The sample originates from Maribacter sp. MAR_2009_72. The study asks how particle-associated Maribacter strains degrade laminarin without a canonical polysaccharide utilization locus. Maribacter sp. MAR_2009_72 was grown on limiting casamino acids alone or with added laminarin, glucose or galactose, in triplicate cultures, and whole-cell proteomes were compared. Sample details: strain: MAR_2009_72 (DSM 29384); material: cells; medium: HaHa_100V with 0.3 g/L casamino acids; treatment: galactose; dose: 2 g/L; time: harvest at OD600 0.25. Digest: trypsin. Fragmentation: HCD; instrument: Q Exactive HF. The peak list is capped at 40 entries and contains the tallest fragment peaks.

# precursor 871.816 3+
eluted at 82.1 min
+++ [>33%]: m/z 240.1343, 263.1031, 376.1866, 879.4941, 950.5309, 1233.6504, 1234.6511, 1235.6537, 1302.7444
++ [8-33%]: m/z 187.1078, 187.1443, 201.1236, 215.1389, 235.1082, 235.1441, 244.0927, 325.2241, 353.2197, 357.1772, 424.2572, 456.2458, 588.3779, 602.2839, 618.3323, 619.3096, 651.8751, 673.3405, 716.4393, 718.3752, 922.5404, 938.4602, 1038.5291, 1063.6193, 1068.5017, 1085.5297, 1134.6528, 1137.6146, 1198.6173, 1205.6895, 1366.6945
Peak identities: y3^2 at 187.1443, y5 at 588.3779, y7 at 879.4941, y8 at 950.5309, y9 at 1063.6193, y10 at 1134.6528, y11 at 1205.6895, y12 at 1302.7444, y12^2 at 651.8751, b5 at 619.3096, b6 at 718.3752, b8 at 938.4602, b9 at 1085.5297, b10 at 1198.6173, b5-NH3 at 602.2839, b9-NH3 at 1068.5017, a2 at 235.1441, int(TL) at 215.1389, int(AY) at 235.1082, int(PAA) at 240.1343, int(NE) at 244.0927, int(IPAA) at 353.2197, int(NEL) at 357.1772, int(PAAIA) at 424.2572, int(NELV) at 456.2458
Putative peptide: VYNELVYGFIIPAAIAYQNTLIK
How sure: 99%
PTMs: none
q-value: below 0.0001